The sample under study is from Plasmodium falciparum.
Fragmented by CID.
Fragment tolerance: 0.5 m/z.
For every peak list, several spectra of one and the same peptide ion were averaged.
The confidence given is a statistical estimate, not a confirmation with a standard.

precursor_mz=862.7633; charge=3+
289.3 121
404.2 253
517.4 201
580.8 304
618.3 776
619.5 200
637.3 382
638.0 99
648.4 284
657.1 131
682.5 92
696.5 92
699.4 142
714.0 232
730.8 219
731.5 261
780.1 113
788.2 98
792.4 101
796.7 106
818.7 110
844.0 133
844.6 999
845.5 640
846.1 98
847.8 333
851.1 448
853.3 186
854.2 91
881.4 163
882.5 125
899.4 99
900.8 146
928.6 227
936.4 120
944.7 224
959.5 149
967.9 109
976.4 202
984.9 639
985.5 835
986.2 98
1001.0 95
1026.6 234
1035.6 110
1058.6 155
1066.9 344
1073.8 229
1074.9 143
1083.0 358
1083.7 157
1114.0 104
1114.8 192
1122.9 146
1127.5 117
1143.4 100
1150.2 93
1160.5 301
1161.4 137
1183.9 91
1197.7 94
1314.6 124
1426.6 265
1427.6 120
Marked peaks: y2 289.3 | y3 404.2 | y4 517.4 | y5 618.3 | y6 731.5 | y8 959.5 | y10 1160.5 | y10++ 580.8 | y11++ 637.3 | y13++ 730.8 | y15++ 844.6 | y16++ 900.8 | y17++ 944.7 | y19++ 1066.9 | y20++ 1122.9 | b6 699.4 | b8 899.4 | b10 1127.5 | b13 1426.6 | b13++ 714.0 | b17++ 928.6 | b18++ 984.9 | b19++ 1035.6 | b8-H2O 881.4 | b12-H2O++ 648.4 | b19-H2O++ 1026.6 | b20-H2O++ 1083.0 | y5 iso1 619.5 | y10 iso1 1161.4 | b13 iso1 1427.6
Proposed sequence: NNLLDESINNSVISNNNITLDNR
Assignment confidence: secure, 99%
Other candidates: none close
PTMs: none | Formula: C105H176N34O42 | Intensity explained: 58% | Stretches of unproven order: N1-L3, D5-E6, S11-V12, S14-N15, N22-R23